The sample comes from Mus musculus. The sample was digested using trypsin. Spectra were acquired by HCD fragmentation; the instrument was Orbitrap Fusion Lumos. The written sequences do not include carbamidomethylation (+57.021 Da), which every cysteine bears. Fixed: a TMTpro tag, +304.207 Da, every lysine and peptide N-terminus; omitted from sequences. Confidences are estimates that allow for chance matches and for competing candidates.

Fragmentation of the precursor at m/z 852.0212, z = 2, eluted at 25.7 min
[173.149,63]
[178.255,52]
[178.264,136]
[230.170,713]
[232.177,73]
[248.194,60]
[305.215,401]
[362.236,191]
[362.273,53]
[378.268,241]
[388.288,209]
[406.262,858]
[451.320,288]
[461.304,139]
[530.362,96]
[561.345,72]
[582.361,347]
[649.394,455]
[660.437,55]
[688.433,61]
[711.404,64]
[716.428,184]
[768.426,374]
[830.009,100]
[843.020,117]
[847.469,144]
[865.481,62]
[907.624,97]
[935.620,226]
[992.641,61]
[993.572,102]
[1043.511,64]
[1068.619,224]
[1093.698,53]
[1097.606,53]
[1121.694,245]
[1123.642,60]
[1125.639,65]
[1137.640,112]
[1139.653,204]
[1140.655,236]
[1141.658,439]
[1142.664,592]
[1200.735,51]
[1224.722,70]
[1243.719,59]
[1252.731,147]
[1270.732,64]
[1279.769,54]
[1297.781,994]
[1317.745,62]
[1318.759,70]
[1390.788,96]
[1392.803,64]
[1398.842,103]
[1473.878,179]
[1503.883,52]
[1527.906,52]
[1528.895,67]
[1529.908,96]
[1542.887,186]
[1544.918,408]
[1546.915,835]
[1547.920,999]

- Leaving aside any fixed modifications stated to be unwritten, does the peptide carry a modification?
  No, none.

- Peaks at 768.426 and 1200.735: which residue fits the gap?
  Gap of 432.309 observed, consistent with residue mass 432.302 for lysine (K) with a TMTpro tag.

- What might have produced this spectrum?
  TPKGEMK (99%)

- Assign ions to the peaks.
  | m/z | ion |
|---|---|
| 305.215 | tag ion |
| 378.268 | a1 |
| 406.262 | b1 |
| 451.320 | y1 |
| 561.345 | b5^2 |
| 582.361 | y2 |
| 649.394 | y6^2 |
| 711.404 | y3 |
| 716.428 | int. PKGE |
| 768.426 | y4 |
| 843.020 | precursor-18^2 |
| 847.469 | int. PKGEM |
| 907.624 | a3 |
| 935.620 | b3 |
| 992.641 | b4 |
| 1200.735 | y5 |
| 1224.722 | a6 |
| 1252.731 | b6 |
| 1279.769 | y6-18 |
| 1297.781 | y6 |

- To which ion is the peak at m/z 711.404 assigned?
  The signal at m/z 711.404 is annotated y3: the last 3 residues (EMK), charge 1+.